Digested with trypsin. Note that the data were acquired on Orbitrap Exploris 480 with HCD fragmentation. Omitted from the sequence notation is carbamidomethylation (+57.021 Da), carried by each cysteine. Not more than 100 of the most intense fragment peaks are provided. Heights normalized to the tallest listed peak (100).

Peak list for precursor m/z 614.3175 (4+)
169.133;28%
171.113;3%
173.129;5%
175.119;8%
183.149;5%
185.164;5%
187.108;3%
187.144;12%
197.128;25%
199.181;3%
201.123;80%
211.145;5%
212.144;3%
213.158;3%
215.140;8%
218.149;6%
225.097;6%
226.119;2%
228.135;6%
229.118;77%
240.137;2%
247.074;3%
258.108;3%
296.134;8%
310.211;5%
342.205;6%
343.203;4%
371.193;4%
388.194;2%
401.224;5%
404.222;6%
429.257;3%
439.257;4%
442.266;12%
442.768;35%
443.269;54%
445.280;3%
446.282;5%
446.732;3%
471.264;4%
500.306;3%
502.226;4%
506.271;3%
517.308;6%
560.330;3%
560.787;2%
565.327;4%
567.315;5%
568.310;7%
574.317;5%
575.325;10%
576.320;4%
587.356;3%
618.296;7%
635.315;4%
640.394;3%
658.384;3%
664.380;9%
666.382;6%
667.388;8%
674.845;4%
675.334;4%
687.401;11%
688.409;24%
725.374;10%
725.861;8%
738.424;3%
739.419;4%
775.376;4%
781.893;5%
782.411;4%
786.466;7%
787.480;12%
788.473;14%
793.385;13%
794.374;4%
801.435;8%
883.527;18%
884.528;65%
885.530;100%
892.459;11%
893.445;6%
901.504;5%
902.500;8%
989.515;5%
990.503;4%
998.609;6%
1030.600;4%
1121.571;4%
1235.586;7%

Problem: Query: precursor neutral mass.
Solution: The expression (m/z − 1.00728) × 4 evaluates to 2453.241 Da.

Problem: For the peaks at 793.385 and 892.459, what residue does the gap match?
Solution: The gap comes to 99.074. The residue that fits is valine (V), residue mass 99.068.

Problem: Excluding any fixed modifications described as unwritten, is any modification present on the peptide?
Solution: No, none to report.

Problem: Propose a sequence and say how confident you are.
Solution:
#1 SHAPLETGVITIDMSTHFLSAAR 99%

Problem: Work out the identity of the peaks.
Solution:
175.12 → y1 +R
404.22 → y4 +SAA
517.31 → y5 +L
664.38 → y6 +F
801.44 → y7 +H
401.22 → y7^2+
902.50 → y8 +T
989.52 → y9 +S
560.79 → y10^2+ +M
1235.59 → y11 +D
618.30 → y11^2+
674.85 → y12^2+ +I
725.37 → y13^2+ +T
781.89 → y14^2+ +I
225.10 → b2 +SH
296.13 → b3 +A
506.27 → b5 +PL
635.32 → b6 +E
793.39 → b8 +TG
892.46 → b9 +V
446.73 → b9^2+
775.38 → b8-H2O
388.19 → b8-H2O^2+
Apparently also in the isolation window: DLLPVLEQVAK, charge 2, m/z 612.86; its peaks: y2 218.15, b2 229.12, b3 342.21, b4 439.26, y4 445.28, y5 574.32, y6 687.40, y8 883.53